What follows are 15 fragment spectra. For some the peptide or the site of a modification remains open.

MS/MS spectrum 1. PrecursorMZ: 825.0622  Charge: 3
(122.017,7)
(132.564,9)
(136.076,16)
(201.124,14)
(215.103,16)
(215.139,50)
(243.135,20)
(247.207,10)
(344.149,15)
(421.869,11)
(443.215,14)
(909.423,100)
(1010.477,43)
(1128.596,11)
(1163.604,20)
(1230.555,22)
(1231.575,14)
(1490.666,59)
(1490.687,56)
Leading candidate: ELVDLDLGGAPYGYTPFC[Carbamidomethyl]DSRK
Confidence: 0.60
Other contenders: n/a
Observed mass: 2472.165 Da
Ion assignments:
immonium Y	136.076
int VD	215.103
a(2)+	215.139
b(2)+	243.135
int VDLD	443.215
y(7)+	909.423
y(8)+	1010.477
y(10)+	1230.555
y(12)+	1490.666

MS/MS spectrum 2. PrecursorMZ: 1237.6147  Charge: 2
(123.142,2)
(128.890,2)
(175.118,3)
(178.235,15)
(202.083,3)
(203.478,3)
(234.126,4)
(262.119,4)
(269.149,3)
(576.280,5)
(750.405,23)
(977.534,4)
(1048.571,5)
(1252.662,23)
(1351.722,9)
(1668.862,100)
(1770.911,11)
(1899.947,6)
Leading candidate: NFSNLETPGYVGFANLPNQVHR
Confidence: 0.90
Other contenders: n/a
Share of listed intensity explained: 82%
Backbone bonds with an ion: 9 of 21
Observed mass: 2473.215 Da
Ion assignments:
y(1)+	175.118
int SN	202.083
a(2)+	234.126
b(2)+	262.119
b(5)+	576.280
y(6)+	750.405
y(8)+	977.534
y(9)+	1048.571
y(11)+	1252.662
y(12)+	1351.722
y(15)+	1668.862

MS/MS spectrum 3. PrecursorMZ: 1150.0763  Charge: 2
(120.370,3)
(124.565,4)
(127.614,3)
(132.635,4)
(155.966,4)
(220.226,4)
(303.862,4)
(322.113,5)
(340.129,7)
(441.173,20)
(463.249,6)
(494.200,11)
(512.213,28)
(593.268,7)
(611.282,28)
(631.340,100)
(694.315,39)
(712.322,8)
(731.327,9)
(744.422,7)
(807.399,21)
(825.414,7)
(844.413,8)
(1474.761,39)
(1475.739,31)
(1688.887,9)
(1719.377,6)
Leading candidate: SDHTAVTIPELDFEIPATSQK
Confidence: 0.90
Other contenders: n/a
Share of listed intensity explained: 83%
Backbone bonds with an ion: 9 of 20
Observed mass: 2298.138 Da
Ion assignments:
b(3)-H2O+	322.113
b(3)+	340.129
b(4)+	441.173
y(4)+	463.249
b(5)-H2O+	494.200
b(5)+	512.213
b(6)-H2O+	593.268
b(6)+	611.282
y(6)+	631.340
b(7)-H2O+	694.315
b(7)+	712.322
int PELDFE	731.327
y(7)+	744.422
b(8)-H2O+	807.399
b(8)+	825.414
y(13)+	1474.761
y(15)+	1688.887

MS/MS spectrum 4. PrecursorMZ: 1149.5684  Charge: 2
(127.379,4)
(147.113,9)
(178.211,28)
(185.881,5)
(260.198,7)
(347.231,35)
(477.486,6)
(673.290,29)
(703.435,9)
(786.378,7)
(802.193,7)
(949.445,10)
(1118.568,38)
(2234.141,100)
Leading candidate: TREGNDLYQEM[Oxidation]IESGVISLK
Confidence: 0.90
Other contenders: n/a
Share of listed intensity explained: 36%
Backbone bonds with an ion: 7 of 19
Observed mass: 2297.122 Da
Ion assignments:
y(1)+	147.113
y(2)+	260.198
y(3)+	347.231
b(6)+	673.290
y(7)+	703.435
b(7)+	786.378
b(8)+	949.445

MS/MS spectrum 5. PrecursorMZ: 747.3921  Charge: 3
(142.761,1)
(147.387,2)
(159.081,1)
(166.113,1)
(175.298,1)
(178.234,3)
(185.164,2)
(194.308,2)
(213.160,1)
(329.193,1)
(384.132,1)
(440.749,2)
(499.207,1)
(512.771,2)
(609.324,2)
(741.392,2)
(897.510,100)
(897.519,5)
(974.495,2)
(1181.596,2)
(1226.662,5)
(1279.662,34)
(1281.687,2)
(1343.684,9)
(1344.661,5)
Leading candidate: VLM[Oxidation]ATNRPDTLDPALMRPGR
Confidence: 0.60
Other contenders: n/a
Observed mass: 2239.154 Da
Ion assignments:
a(2)+	185.164
b(2)+	213.160
y(3)+	329.193
y(8)-NH3++	440.749
prec-H2O+++	741.392
y(8)+	897.510
y(11)+	1226.662
b(12)-CH4SO+	1279.662

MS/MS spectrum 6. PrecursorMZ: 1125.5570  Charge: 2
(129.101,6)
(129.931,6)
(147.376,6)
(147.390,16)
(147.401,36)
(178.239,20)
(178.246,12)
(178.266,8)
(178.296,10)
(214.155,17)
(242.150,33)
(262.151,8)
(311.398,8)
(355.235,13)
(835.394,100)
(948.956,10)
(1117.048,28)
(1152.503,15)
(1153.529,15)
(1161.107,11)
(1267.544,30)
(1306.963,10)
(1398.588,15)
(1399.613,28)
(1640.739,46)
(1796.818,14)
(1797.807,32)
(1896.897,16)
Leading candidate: QLIVGVNKMDSTEPPYSESR
Confidence: 0.90
Other contenders: n/a
Share of listed intensity explained: 56%
Backbone bonds with an ion: 9 of 19
Observed mass: 2249.099 Da
Ion assignments:
a(2)+	214.155
b(2)+	242.150
y(2)+	262.151
b(3)+	355.235
y(7)+	835.394
prec-NH3++	1117.048
y(10)+	1152.503
y(11)+	1267.544
y(12)+	1398.588
y(14)+	1640.739
y(16)+	1796.818

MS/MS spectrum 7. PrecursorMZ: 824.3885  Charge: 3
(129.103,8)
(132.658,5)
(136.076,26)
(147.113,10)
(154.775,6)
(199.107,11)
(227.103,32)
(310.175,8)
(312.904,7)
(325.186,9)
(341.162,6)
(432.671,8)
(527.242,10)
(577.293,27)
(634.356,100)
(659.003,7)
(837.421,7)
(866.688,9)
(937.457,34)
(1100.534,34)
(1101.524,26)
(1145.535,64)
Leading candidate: GPWVHPEIDNPEYTSDPNLYK
Confidence: 0.90
Other contenders: n/a
Share of listed intensity explained: 81%
Backbone bonds with an ion: 8 of 20
Observed mass: 2470.144 Da
Ion assignments:
y(1)-H2O+	129.103
immonium Y	136.076
y(1)+	147.113
int PE-CO	199.107
int PE	227.103
y(2)+	310.175
int PNL	325.186
b(3)+	341.162
b(5)+	577.293
y(5)+	634.356
y(8)+	937.457
y(9)+	1100.534
b(10)+	1145.535

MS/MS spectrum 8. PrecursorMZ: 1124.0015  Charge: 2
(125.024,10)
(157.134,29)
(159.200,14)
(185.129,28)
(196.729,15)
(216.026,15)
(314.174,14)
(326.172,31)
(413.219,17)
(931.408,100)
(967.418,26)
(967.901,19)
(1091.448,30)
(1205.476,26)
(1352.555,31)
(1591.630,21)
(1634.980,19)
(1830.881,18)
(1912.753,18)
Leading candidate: AIEPLDQQFNC[Carbamidomethyl]PFC[Carbamidomethyl]NHEK
Confidence: 0.90
Other contenders: n/a
Share of listed intensity explained: 73%
Backbone bonds with an ion: 7 of 17
Observed mass: 2245.988 Da
Ion assignments:
a(2)+	157.134
b(2)+	185.129
b(3)+	314.174
int PLD	326.172
y(3)+	413.219
y(7)+	931.408
y(15)++	967.418
y(8)+	1091.448
y(9)+	1205.476
y(10)+	1352.555
y(12)-NH3+	1591.630

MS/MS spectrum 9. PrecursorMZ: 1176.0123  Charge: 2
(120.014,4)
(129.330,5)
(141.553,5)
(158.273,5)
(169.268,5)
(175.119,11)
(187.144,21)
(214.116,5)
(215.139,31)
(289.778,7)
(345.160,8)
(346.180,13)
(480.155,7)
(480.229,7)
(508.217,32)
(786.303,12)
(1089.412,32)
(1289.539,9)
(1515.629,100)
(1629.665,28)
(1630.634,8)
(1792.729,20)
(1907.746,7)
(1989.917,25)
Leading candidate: TIMVNYNPETVSTDYDMSDR
Confidence: 0.99
Other contenders: n/a
Share of listed intensity explained: 79%
Backbone bonds with an ion: 10 of 19
Observed mass: 2350.010 Da
Ion assignments:
y(1)+	175.119
a(2)+	187.144
int VN	214.116
b(2)+	215.139
int MVN	345.160
b(3)+	346.180
y(4)+	508.217
y(6)+	786.303
y(9)+	1089.412
y(11)+	1289.539
y(13)+	1515.629
y(14)+	1629.665
y(15)+	1792.729

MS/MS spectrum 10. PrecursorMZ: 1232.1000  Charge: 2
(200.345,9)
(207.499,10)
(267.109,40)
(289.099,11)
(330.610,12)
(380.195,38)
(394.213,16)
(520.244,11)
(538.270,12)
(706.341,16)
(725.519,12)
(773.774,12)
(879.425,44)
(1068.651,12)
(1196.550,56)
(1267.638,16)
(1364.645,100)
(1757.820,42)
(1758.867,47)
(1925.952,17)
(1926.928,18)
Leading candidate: EHLASPAPPAQPAPPAPASAADDER
Confidence: 0.90
Other contenders: n/a
Share of listed intensity explained: 71%
Backbone bonds with an ion: 6 of 24
Observed mass: 2462.185 Da
Ion assignments:
b(2)+	267.109
b(3)+	380.195
b(5)-H2O+	520.244
b(5)+	538.270
b(7)+	706.341
y(18)++	879.425
y(12)+	1196.550
b(13)+	1267.638
y(14)+	1364.645
y(18)+	1757.820
y(20)+	1925.952

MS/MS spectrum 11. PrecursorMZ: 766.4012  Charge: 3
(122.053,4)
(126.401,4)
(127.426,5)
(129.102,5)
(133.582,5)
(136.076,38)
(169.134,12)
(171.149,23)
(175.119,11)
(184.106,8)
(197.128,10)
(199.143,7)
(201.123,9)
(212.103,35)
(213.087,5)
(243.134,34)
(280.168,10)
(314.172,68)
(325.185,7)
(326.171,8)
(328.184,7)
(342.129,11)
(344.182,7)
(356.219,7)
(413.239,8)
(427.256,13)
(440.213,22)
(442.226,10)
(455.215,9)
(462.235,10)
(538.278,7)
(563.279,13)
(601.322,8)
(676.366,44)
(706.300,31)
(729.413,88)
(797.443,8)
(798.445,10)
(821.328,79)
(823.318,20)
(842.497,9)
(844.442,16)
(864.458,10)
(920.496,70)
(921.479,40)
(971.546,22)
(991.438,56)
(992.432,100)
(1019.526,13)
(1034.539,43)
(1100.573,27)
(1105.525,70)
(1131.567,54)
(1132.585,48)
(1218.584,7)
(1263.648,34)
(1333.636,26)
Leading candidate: LGPGGLDPVEVYEELPDELKK
Confidence: 0.90
Other contenders: n/a
Share of listed intensity explained: 29%
Backbone bonds with an ion: 7 of 20
Observed mass: 2296.182 Da
Ion assignments:
y(1)-H2O+	129.102
immonium Y	136.076
int GPG	212.103
b(4)+	325.185
int LDP	326.171
int VEV	328.184
int PDE	342.129
y(7)-NH3++	413.239
int PGGLD	440.213
int ELPD	455.215
y(6)+	729.413
y(7)+	842.497
y(14)++	844.442
y(8)+	971.546
b(11)+	1034.539
y(9)+	1100.573
y(10)+	1263.648

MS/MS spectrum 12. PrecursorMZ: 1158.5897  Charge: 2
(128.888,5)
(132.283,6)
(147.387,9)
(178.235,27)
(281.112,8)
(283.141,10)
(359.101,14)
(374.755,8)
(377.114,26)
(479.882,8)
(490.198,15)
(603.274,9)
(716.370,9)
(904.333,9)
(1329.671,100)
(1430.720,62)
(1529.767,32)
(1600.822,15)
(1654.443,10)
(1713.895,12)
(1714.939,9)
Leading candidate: ESC[Carbamidomethyl]LILAVTPANTDLANSDALK
Confidence: 0.90
Other contenders: n/a
Share of listed intensity explained: 75%
Backbone bonds with an ion: 7 of 21
Observed mass: 2315.165 Da
Ion assignments:
int PAN	283.141
b(3)-H2O+	359.101
b(3)+	377.114
b(4)+	490.198
b(5)+	603.274
b(6)+	716.370
y(13)+	1329.671
y(14)+	1430.720
y(15)+	1529.767
y(16)+	1600.822
y(17)+	1713.895

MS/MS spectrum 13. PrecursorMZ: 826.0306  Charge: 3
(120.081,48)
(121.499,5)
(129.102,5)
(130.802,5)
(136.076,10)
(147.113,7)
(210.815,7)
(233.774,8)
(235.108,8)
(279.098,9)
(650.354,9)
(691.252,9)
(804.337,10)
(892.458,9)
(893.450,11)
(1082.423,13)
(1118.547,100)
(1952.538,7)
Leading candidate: TPC[Carbamidomethyl]C[Carbamidomethyl]TALYDFEPENQGELGFK
Confidence: 0.90
Other contenders: n/a
Share of listed intensity explained: 82%
Backbone bonds with an ion: 7 of 20
Observed mass: 2475.070 Da
Ion assignments:
immonium F	120.081
y(1)-H2O+	129.102
immonium Y	136.076
y(1)+	147.113
int YD	279.098
y(6)+	650.354
b(6)+	691.252
b(7)+	804.337
y(8)+	892.458
b(9)+	1082.423
y(10)+	1118.547

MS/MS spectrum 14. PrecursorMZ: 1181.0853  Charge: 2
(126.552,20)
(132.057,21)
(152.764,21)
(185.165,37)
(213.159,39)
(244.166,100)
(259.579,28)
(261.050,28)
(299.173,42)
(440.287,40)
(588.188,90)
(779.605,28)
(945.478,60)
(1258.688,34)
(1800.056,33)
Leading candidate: VLIGQSTC[Carbamidomethyl]DESLITGESMPVPK
Confidence: 0.60
Other contenders: n/a
Observed mass: 2360.156 Da
Ion assignments:
a(2)+	185.165
b(2)+	213.159
y(2)+	244.166
int IGQ	299.173
y(4)+	440.287
y(9)+	945.478
y(12)+	1258.688

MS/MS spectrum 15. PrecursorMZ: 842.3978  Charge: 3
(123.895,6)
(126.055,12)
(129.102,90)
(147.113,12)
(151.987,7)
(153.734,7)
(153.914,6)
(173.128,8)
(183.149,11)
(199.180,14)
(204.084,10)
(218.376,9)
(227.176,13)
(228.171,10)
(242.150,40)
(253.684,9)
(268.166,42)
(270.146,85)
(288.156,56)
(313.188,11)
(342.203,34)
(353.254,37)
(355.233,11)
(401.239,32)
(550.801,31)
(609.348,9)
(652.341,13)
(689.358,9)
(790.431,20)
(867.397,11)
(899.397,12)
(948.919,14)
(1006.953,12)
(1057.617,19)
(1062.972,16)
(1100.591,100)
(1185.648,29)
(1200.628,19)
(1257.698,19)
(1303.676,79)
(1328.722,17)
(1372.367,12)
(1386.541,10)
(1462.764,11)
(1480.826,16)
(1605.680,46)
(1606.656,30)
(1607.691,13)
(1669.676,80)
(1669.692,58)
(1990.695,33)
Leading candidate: SSILLDVKPWDDETDM[Oxidation]KEMEK
Confidence: 0.45
Other contenders: SSILLDVKPWDDETDMKEM[Oxidation]EK (0.45)
Localization is not certain.
Observed mass: 2524.172 Da
Ion assignments (top candidate):
y(1)-H2O+	129.102
y(1)+	147.113
b(3)-H2O+	270.146
b(3)+	288.156
int LLD	342.203
b(4)+	401.239
y(14)++	899.397
y(15)++	948.919
y(17)++	1062.972
y(11)+	1386.541
y(13)-CH4SO+	1605.680
y(13)+	1669.676

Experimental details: The study covers Spodoptera frugiperda and Trichoplusia ni. Enzymatic digestion was performed using trypsin. Processing: isotope clusters collapsed and converted to charge 1; other peaks left as measured.